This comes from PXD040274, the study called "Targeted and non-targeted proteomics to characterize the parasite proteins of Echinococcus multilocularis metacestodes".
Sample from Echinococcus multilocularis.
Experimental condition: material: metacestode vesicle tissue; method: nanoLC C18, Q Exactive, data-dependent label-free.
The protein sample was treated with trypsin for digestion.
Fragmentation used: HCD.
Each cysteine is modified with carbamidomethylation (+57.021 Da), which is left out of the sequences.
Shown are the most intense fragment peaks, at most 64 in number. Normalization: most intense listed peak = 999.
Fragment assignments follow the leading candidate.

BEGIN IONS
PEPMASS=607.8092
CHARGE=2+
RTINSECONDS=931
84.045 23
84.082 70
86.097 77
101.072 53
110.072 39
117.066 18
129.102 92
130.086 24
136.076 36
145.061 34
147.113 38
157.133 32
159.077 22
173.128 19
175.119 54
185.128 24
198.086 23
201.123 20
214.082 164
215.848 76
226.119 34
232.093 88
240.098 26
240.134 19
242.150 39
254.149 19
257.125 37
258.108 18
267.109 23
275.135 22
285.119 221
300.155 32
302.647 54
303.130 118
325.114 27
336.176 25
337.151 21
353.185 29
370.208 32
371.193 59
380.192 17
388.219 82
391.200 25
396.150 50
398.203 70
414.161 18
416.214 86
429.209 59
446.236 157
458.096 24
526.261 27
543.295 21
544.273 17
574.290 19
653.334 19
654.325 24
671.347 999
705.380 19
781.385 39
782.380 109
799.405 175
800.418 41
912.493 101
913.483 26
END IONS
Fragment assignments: 175.119 y1+ +R | 446.236 y4+ +PSS | 574.290 y5+ +Q | 671.347 y6+ +P | 336.176 y6++ | 799.405 y7+ +Q | 912.493 y8+ +L | 145.061 b2+ +SG | 232.093 b3+ +S | 303.130 b4+ +A | 416.214 b5+ +L | 544.273 b6+ +Q | 429.209 y4-NH3+ | 653.334 y6-H2O+ | 654.325 y6-NH3+ | 782.380 y7-NH3+ | 391.200 y7-H2O++ | 214.082 b3-H2O+ | 285.119 b4-H2O+ | 398.203 b5-H2O+ | 526.261 b6-H2O+ | 117.066 a2+ | 275.135 a4+ | 388.219 a5+ | 157.133 int AL-CO | 159.077 int SA | 185.128 int AL | 226.119 int QP | 242.150 int LQ | 84.045 Imm-Q-NH3 | 86.097 Imm-L/I | 101.072 Imm-Q
Leading candidate: SGSALQPQPSSR
How sure: almost certain
Modifications: none
Calculated mass: 1213.6051 Da
Bond coverage: 8 of 11
Protein match: Coronin (EmuJ_001056750, A0A068YDK1)
Location: 397-408
Measured neutral mass: 1213.604 Da
Residues whose order the peaks leave open: S1-G2, P9-S11